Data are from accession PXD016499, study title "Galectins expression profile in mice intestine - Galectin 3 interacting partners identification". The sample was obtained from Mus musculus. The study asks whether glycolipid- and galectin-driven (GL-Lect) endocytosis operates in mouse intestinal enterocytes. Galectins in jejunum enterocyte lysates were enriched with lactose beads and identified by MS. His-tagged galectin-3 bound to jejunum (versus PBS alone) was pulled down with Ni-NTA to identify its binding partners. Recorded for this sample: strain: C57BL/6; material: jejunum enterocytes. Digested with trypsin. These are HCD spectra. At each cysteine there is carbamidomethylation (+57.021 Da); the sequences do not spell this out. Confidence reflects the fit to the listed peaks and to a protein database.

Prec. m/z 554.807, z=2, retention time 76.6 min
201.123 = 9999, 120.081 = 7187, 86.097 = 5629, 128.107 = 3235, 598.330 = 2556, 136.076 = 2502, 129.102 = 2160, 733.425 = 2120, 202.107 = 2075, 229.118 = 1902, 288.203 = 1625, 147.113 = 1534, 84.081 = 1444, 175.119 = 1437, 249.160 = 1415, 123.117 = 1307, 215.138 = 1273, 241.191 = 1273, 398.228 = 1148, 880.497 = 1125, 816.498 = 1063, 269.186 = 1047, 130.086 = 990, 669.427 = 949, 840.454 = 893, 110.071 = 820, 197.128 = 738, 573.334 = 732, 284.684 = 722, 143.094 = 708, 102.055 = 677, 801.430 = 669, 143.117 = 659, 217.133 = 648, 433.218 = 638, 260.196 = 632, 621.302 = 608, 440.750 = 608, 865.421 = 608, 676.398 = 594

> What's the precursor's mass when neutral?
M = (m/z − 1.00728) × 2 = 1107.599 Da.

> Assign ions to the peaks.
[(147.113, "y(1) +K"), (260.196, "y(2) +L"), (676.398, "y(6)"), (733.425, "y(7) +G"), (880.497, "y(8) +F"), (440.750, "y(8)²⁺"), (229.118, "b(2) +DI"), (129.102, "y(1)-H2O"), (130.086, "y(1)-NH3"), (669.427, "y(7)-CH4SO"), (816.498, "y(8)-CH4SO"), (201.123, "a(2)"), (84.081, "K-NH3 immonium"), (86.097, "L/I immonium"), (120.081, "F immonium")]

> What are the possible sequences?
- DIFGGM[Oxidation]VLLK, probability 0.99

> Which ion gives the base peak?
Ion: a(2). m/z: 201.123. Corresponds to the first 2 residues (DI), charge 1+, minus CO.

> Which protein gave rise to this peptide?
Long-chain fatty acid transport protein 4 (Slc27a4, Q91VE0), residues 52 to 61.